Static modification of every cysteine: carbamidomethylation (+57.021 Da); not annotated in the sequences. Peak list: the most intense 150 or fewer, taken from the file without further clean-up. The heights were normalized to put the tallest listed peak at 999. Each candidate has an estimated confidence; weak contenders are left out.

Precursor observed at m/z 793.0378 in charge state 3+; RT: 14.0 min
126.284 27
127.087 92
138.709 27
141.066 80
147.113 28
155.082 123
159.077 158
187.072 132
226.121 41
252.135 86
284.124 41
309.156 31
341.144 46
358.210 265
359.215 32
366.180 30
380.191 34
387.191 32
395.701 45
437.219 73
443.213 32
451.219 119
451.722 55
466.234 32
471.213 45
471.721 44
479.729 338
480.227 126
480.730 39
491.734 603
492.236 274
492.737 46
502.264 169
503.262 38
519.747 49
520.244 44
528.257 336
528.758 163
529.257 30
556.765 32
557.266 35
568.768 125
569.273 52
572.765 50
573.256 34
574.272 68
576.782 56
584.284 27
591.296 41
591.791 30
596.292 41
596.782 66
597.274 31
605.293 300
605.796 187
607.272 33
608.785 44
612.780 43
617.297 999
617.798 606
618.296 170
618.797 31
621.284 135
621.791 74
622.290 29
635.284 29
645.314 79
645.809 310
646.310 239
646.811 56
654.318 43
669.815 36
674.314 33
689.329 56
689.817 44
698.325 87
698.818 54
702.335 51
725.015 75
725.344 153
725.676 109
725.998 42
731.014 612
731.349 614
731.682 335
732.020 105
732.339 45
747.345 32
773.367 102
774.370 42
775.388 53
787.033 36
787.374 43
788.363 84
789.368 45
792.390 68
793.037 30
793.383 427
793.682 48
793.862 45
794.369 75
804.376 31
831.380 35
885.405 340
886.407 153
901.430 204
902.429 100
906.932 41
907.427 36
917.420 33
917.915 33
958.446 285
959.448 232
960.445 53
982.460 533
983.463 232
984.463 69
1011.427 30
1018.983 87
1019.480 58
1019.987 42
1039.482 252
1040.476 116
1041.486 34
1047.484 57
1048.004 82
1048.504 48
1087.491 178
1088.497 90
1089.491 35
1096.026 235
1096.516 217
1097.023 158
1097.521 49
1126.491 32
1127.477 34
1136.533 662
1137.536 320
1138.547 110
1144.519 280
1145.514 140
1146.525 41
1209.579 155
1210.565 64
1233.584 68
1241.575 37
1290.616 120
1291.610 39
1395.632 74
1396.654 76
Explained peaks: y1 (147.113), y4 (358.210), y6 (502.264), y7 (617.297), y9 (788.363), y10 (885.405), y10++ (443.213), y11 (982.460), y11++ (491.734), y12 (1039.482), y13 (1136.533), y13++ (568.768), y14 (1233.584), y15 (1290.616), y15++ (645.809), y23++ (1018.983), y24++ (1047.484), y25++ (1096.026), y25+++ (731.014), b2 (187.072), b3 (284.124), b4 (341.144), b9 (831.380), b12 (1087.491), b13 (1144.519), b13++ (572.765), b14 (1241.575), b14++ (621.284), b15++ (669.815), b16 (1395.632), b16++ (698.325), y14-NH3++ (608.785), b11-H2O++ (471.213), b13-H2O (1126.491), b13-NH3 (1127.477), b14-NH3++ (612.780), b16-H2O++ (689.329), b16-NH3++ (689.817), a2 (159.077), precursor-H2O+++ (787.033), precursor+++ (793.037), internal-PG-CO (127.087), internal-PG (155.082), internal-PQ (226.121), internal-PGP (252.135), internal-GPPG (309.156), internal-PPGN (366.180), internal-PGPQ (380.191), internal-PPGPPG (503.262), internal-PGPQGH (574.272), y4 isotope (359.215), y11++ isotope (492.236), y11++ 2nd isotope (492.737), y13++ isotope (569.273), y7 isotope (618.296), b14++ isotope (621.791), b14++ 2nd isotope (622.290), y15++ isotope (646.310), y15++ 2nd isotope (646.811), y25+++ isotope (731.349), y25+++ 2nd isotope (731.682), y25+++ 3rd isotope (732.020), precursor-H2O+++ isotope (787.374), y9 isotope (789.368), y10 isotope (886.407), y11 isotope (983.463), y11 2nd isotope (984.463), y23++ isotope (1019.480), y23++ 2nd isotope (1019.987), b12 isotope (1088.497), b12 2nd isotope (1089.491), y13 isotope (1137.536), y13 2nd isotope (1138.547), b13 isotope (1145.514), b13 2nd isotope (1146.525), y15 isotope (1291.610)
Suggested sequence: GEPGPQGHAGAQGPPGPPGNN(+0.98)GSPGGK
Reliability: 0.60
Alternatives: GEPGPQGHAGAQGPPGPPGN(+0.98)NGSPGGK (0.30)
Localization is not certain.

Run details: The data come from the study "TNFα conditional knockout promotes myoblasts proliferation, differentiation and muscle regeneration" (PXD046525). Sampled organism(s): Mus musculus. Experimental condition: material: primary myoblasts; genotype: floxed control (Tnf flox); time: 2 days differentiation; extract: cytoplasmic protein fraction. Cleaved with trypsin. How were the spectra acquired? On Orbitrap Exploris 480, using HCD.